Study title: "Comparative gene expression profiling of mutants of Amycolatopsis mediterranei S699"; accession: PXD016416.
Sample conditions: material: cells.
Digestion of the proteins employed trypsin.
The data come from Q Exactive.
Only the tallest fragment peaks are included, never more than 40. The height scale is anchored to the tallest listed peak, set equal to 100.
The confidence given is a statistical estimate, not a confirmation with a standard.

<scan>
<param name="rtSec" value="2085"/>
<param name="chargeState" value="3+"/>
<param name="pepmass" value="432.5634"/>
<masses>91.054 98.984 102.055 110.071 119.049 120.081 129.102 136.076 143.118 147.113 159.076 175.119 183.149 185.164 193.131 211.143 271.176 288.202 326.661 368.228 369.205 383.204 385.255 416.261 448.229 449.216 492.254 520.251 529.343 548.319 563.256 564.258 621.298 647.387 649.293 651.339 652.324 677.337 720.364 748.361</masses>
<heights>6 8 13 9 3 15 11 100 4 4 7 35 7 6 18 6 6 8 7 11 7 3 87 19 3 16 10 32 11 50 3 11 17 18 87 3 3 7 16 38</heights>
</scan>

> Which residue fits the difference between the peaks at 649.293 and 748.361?
Delta = 99.068; match: valine (V) (residue mass 99.068).

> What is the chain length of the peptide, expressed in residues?
A total of 10 residues.

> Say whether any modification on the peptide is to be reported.
Modifications to report: none.

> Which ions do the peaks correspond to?
102.055 is immonium E | 136.076 is immonium Y | 175.119 is y1 | 183.149 is int. PL-CO | 193.131 is y3 2+ | 211.143 is int. PL | 271.176 is y2-NH3 | 288.202 is y2 | 368.228 is y3-NH3 | 385.255 is y3 | 449.216 is b3 | 492.254 is a4 | 520.251 is b4 | 548.319 is y4 | 621.298 is a5 | 647.387 is y5 | 649.293 is b5 | 720.364 is a6 | 748.361 is b6

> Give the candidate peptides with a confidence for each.
REYAEVYPLR
Confidence in the match: 99%

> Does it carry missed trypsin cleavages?
The number of missed sites is 1: after R1.

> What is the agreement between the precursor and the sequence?
The mass error is +1.1 ppm, as the calculated m/z is 432.5629.

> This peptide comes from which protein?
Adenosylhomocysteinase (ahcY, A0A9R0UD78), residues 48 to 57.

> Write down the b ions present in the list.
b3, b4, b5 and b6.